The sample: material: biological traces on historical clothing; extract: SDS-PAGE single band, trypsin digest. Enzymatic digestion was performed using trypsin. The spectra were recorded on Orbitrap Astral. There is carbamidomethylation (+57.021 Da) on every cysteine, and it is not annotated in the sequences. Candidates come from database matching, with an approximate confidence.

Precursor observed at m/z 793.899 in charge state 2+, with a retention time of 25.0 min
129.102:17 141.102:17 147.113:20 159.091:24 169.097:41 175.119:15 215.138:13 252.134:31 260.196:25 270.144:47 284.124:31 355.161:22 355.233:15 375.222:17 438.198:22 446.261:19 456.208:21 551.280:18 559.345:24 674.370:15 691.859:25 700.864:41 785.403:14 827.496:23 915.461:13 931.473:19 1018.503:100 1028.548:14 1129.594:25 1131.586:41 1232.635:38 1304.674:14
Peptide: ADPATISEQDIADLK, 99%
Mods: none
Formula: C67H111N17O27
Monoisotopic mass: 1585.7835 Da
Bonds covered: 12 of 14
Measured neutral mass: 1585.783 Da
Ions assigned:
  1018.503 y9
  270.144 internal PAT
  700.864 y13 2+
  1131.586 y10
  169.097 internal PA
  1232.635 y11
  252.134 internal PAT-H2O
  284.124 b3
  260.196 y2
  691.859 y13-H2O 2+
  559.345 y5
  355.161 b4
  438.198 b5-H2O
  456.208 b5
  147.113 y1
  931.473 y8
  446.261 y4
  551.280 b6-H2O
  129.102 y1-H2O
  375.222 y3
  141.102 internal PA-CO
  674.370 y6
  785.403 y7-NH3
  215.138 internal TI